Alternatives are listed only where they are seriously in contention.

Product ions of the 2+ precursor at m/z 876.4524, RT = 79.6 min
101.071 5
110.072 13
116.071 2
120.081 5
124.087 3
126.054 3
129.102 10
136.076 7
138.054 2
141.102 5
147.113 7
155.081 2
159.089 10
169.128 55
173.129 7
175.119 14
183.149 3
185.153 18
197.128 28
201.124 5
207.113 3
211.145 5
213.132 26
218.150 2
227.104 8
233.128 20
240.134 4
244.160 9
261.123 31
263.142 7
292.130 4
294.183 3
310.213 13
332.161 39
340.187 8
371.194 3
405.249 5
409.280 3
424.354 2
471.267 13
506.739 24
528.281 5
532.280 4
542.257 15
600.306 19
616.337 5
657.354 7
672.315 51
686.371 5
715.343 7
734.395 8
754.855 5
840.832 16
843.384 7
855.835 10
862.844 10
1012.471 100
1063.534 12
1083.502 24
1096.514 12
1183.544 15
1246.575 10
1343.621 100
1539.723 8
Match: LVPVPYAPAEDEPQAR, very high
PTMs: none | Elemental formula: C79H122N20O25 | Precursor mass error: +0.7 ppm | Matched intensity: 61% | Source protein: Neuroguidin (LOC100857859, A0A8V0XM85) | Organism: Gallus gallus | Measured neutral mass: 1750.890 Da | Residues the ladder does not order: L1-P3, P8-E10, P13-A15
Fragment annotation:
ion	m/z
y9	1012.471
y12	1343.621
y12^2	672.315
int PYA	332.161
int PY	261.123
int VP	197.128
y10	1083.502
y9^2	506.739
int PY-CO	233.128
y5	600.306
y10^2	542.257
y1	175.119
b3	310.213
y4	471.267
y11	1246.575
int EP	227.104
y6	715.343
imm. Y	136.076
int PVPYA	528.281
imm. Q	101.071
int APA	240.134
b4	409.280
int PVP	294.183

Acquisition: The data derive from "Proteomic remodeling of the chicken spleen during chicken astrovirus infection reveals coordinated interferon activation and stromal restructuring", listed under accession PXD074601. Biological source: Gallus gallus. Sample conditions: strain: specific-pathogen-free White Leghorn; material: spleen; time: 4 days post-infection. The sample was digested using trypsin. Acquisition was done on Q Exactive.